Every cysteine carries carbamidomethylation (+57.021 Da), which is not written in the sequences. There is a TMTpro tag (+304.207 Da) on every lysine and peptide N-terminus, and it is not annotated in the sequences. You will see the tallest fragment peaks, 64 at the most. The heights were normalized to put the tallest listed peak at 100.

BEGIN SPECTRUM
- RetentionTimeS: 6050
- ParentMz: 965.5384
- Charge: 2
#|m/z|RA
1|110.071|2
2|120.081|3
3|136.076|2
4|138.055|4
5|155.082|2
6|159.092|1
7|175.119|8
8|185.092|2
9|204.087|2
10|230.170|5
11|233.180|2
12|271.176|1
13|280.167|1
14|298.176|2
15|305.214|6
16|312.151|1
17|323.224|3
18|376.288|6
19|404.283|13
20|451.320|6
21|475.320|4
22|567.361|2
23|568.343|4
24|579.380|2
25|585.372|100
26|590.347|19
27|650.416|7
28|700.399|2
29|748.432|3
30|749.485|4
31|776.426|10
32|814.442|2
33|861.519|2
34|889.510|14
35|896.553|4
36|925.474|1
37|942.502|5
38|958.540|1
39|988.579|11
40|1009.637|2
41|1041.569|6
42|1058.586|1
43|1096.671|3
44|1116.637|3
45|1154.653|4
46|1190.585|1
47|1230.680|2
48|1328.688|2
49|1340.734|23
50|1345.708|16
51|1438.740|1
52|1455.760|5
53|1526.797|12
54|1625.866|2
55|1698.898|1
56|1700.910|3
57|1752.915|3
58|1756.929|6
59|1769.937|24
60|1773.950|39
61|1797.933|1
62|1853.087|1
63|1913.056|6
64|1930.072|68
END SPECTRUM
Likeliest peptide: VADWLVQNDPSLLR
Probability correct: 0.99
Runners-up: none
Formula: C81[13C]7H141N21[15N]2O25
Precursor mass error: -1.1 ppm
Intensity explained: 71%
Cleavages seen: 10 of 13
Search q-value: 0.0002
Protein: Centrosomal protein 170B (Cep170b, D4A1G8)
Order not shown by the fragments: P10-L13
Peak identities:
* 159.092 = imm W
* 175.119 = y1
* 185.092 = int. PS
* 271.176 = y2-17
* 280.167 = int. PSL-18
* 298.176 = int. PSL
* 305.214 = tag ion
* 376.288 = a1
* 404.283 = b1
* 475.320 = b2
* 567.361 = y5-18
* 568.343 = y5-17
* 585.372 = y5
* 590.347 = b3
* 700.399 = y6
* 748.432 = a4
* 776.426 = b4
* 814.442 = y7
* 861.519 = a5
* 889.510 = b5
* 925.474 = y8-17
* 942.502 = y8
* 988.579 = b6
* 1041.569 = y9
* 1116.637 = b7
* 1154.653 = y10
* 1230.680 = b8
* 1328.688 = b9-17
* 1340.734 = y11
* 1345.708 = b9
* 1438.740 = y12-17
* 1455.760 = y12
* 1526.797 = y13
* 1930.072 = parent

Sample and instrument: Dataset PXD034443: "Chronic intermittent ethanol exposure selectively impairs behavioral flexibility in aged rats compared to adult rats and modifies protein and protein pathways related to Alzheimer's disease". The sample under study is from Rattus norvegicus. Sample conditions: material: hippocampus; time: young adult (8 weeks old at start); tmt mix: ethanol gavage and water gavage rats; fraction: 8. Digestion protease: trypsin. Data were collected on Q Exactive HF.